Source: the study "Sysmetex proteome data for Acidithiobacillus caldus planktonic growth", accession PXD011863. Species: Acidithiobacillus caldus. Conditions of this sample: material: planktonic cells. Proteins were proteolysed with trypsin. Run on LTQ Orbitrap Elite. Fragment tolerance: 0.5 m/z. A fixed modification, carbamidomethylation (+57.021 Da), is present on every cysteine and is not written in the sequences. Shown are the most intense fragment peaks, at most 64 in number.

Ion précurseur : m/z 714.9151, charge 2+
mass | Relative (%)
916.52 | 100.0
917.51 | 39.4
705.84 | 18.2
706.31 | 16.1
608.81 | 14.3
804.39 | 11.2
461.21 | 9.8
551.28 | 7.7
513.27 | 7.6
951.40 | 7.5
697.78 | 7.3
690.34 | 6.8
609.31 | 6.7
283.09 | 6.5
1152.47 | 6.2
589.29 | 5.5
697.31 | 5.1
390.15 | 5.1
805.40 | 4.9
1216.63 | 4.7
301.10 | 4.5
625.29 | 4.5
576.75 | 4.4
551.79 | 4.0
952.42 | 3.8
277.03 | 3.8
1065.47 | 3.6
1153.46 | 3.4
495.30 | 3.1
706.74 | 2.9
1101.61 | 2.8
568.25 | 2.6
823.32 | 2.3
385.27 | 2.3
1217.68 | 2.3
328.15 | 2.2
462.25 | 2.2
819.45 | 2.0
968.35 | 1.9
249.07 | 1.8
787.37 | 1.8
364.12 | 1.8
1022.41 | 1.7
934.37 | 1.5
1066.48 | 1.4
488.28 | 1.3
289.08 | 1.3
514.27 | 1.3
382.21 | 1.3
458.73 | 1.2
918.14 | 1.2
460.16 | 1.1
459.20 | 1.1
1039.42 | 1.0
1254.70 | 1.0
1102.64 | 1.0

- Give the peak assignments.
  328.15: b3
385.27: b4
488.28: y4
495.30: b5-H2O
513.27: b5
514.27: b5 isotope
551.28: y10++
608.81: y11++
705.84: precursor-H2O++
819.45: y7
916.52: y8
917.51: y8 isotope
1101.61: y10
1102.64: y10 isotope
1216.63: y11
1217.68: y11 isotope
1254.70: b12

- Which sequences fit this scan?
  IVDGKPTMVTLVR (confidence 0.99)

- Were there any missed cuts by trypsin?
  There are none.

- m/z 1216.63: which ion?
  m/z 1216.63, ion y11, the last 11 residues (DGKPTMVTLVR), charge 1+.